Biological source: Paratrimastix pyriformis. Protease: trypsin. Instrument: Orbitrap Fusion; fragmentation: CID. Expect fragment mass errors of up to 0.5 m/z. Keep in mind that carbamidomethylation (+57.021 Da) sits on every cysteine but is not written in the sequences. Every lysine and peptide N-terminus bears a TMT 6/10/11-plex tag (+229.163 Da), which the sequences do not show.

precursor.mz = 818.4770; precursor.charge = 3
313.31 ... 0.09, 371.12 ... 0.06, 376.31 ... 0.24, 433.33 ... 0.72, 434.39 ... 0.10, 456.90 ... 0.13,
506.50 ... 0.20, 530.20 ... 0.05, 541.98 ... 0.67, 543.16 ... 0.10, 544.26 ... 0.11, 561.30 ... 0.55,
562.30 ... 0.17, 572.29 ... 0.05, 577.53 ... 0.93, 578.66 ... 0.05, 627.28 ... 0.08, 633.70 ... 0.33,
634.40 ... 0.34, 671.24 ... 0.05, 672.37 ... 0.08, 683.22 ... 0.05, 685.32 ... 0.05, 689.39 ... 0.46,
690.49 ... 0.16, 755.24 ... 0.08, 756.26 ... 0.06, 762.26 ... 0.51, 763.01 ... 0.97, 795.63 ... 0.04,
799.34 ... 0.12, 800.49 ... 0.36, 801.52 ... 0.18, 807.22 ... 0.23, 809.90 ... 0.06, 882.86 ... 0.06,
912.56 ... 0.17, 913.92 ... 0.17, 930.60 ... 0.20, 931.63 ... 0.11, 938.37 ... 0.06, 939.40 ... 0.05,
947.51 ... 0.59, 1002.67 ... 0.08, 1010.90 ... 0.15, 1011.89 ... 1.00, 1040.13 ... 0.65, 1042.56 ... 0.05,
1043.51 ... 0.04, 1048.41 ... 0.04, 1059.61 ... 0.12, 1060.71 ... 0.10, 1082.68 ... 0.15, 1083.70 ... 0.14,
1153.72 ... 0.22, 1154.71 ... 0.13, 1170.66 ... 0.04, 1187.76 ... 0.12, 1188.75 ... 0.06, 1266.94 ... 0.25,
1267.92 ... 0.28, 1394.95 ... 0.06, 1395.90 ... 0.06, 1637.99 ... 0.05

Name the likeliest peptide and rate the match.
  VQDLQVVAAIQELQQQGK, secure, 99%

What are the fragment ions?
[(376.31, "y1"), (433.33, "y2"), (434.39, "y2 M+1"), (456.90, "b6++ or y6-H2O++"), (506.50, "b7++"), (530.20, "y7++"), (541.98, "b8++"), (561.30, "y3"), (562.30, "y3 M+1"), (572.29, "b3"), (577.53, "b9++"), (633.70, "b10++"), (672.37, "y4-NH3"), (685.32, "b4"), (689.39, "y4"), (690.49, "y4 M+1"), (762.26, "b12++"), (795.63, "b5-H2O"), (800.49, "y5-NH3"), (801.52, "y5-NH3 M+1"), (912.56, "b6"), (930.60, "y6"), (931.63, "y6 M+1"), (947.51, "b15++"), (1010.90, "b16++"), (1042.56, "y7-NH3"), (1043.51, "y7-NH3 M+1"), (1059.61, "y7"), (1060.71, "y7 M+1"), (1082.68, "b8"), (1153.72, "b9"), (1154.71, "b9 M+1"), (1170.66, "y8-NH3"), (1187.76, "y8"), (1188.75, "y8 M+1"), (1266.94, "b10"), (1394.95, "b11")]